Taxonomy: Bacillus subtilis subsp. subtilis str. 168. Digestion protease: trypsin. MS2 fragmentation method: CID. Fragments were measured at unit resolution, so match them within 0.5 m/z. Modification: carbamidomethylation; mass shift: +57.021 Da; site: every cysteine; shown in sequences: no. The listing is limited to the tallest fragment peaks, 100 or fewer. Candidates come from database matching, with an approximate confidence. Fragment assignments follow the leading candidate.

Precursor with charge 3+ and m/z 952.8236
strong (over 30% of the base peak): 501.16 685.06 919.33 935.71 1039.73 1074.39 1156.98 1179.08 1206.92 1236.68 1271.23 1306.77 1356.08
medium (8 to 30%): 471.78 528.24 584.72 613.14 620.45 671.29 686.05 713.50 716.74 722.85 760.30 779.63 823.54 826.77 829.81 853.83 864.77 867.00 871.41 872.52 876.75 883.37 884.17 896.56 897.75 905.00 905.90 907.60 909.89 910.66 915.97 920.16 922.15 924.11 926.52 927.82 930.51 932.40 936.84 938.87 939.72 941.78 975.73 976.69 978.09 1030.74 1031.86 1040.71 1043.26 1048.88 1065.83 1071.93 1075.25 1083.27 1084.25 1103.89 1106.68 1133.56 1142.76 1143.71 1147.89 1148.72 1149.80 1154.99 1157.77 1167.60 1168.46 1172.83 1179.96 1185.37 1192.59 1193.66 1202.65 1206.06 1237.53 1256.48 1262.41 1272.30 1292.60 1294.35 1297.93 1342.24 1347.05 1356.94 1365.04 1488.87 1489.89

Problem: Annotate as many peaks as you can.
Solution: b8^2 471.78, b4 501.16, b9^2 or y5-17 528.24, b11^2 620.45, b12^2 685.06, b13^2 713.50, y7 779.63, b16^2 883.37, y8 907.60, b17^2 919.33, b18^2 975.73, b19^2 1039.73, b20^2 1083.27, b21^2 1156.98, y22^2 1179.08, b22^2 1206.06, b25^2 1356.08, y14 1488.87, y14 isotope 1489.89

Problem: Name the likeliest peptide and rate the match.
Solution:
  NRDDGRVEILAEGPENALQSFVEAVK	99%

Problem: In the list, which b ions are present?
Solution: b4, b8, b11, b12, b13, b16, b17, b18, b19, b20, b21, b22 and b25.

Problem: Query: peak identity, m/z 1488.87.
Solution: mz=1488.87; ion=y14; description=the last 14 residues (GPENALQSFVEAVK), charge 1+

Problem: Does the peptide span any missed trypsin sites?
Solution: The enzyme failed to cut after R2 and R6, giving a count of 2.

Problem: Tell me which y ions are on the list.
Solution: y7, y8, y14 and y22.